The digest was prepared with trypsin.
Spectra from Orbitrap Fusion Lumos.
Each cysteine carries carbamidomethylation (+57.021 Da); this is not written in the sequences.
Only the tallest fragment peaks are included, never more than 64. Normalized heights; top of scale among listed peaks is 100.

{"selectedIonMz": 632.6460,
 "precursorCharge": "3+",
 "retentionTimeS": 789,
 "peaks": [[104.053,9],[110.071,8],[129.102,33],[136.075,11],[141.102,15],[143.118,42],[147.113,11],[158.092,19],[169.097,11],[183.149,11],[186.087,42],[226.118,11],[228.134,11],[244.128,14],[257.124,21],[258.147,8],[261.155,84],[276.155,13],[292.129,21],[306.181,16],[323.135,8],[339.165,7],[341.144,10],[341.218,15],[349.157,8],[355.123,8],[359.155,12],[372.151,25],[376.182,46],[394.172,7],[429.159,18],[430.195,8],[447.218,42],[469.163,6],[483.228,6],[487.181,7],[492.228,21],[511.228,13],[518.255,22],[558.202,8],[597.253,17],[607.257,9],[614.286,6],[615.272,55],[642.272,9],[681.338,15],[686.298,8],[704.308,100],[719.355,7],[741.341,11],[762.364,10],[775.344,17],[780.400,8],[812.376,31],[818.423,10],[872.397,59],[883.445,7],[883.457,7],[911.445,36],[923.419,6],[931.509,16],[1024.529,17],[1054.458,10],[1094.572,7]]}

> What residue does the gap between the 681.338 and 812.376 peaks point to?
The difference is 131.038, which corresponds to methionine (M), residue mass 131.040.

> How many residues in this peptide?
Residues: 17.

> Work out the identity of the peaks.
imm(M) = 104.053 | imm(H) = 110.071 | y1-H2O+ = 129.102 | a2+ = 143.118 | y1+ = 147.113 | y2-H2O+ = 258.147 | y2+ = 276.155 | internal-PDTD = 429.159 | b8-H2O++ = 447.218 | y4+ = 492.228 | internal-PDTDE = 558.202 | internal-PAPDTD = 597.253 | y5+ = 607.257 | b6+ = 681.338 | y6-H2O+ = 686.298 | y6+ = 704.308 | y7+ = 775.344 | b7+ = 812.376 | y8+ = 872.397 | a8+ = 883.445 | b8+ = 911.445 | b9+ = 1024.529

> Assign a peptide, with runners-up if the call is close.
GLMELHMVLPAPDTDEK
Probability: 99%
Alternatives: none

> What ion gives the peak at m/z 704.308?
The ion observed at m/z 704.308 is y6+. It represents the last 6 residues (PDTDEK), charge 1+.

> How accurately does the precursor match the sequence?
Computed m/z 632.6462, giving -0.4 ppm error.